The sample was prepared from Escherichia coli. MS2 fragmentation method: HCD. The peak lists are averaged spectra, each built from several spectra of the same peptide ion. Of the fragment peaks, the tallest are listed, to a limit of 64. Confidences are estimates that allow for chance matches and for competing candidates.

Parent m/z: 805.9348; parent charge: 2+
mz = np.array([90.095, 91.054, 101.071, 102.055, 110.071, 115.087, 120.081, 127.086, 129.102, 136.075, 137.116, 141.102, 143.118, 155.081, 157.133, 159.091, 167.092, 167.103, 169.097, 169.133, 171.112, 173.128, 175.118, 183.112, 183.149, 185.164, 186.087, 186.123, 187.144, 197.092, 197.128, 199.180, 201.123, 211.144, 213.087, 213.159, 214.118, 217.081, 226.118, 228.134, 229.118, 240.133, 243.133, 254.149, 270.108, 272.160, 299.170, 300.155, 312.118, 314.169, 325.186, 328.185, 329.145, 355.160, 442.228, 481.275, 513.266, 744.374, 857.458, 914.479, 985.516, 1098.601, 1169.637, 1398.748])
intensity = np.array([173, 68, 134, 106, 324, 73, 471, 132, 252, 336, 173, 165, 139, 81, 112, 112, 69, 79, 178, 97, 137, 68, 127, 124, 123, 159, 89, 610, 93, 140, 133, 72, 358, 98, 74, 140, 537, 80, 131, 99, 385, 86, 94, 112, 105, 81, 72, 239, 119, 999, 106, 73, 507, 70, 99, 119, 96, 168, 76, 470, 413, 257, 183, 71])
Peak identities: {"314.169": "y2 +ER(+10)", "744.374": "y6", "857.458": "y7 +I", "914.479": "y8 +G", "985.516": "y9 +A", "1098.601": "y10 +L", "1169.637": "y11 +A", "214.118": "b2 +NV", "329.145": "b3 +D", "442.228": "b4 +L", "513.266": "b5 +A", "197.092": "b2-NH3", "312.118": "b3-NH3", "186.123": "a2", "143.118": "GI-CO internal", "171.112": "GI internal", "201.123": "DL-CO internal", "217.081": "TD internal", "229.118": "DL internal", "254.149": "GIT-H2O internal", "272.160": "GIT internal", "300.155": "DLA internal", "328.185": "VDL internal", "102.055": "imm E"}
Peptide call: NVDLALAGITITDER(+10) 99%
Chemical formula: C62[13C]6H117N15[15N]4O25
Monoisotopic mass: 1609.8551 Da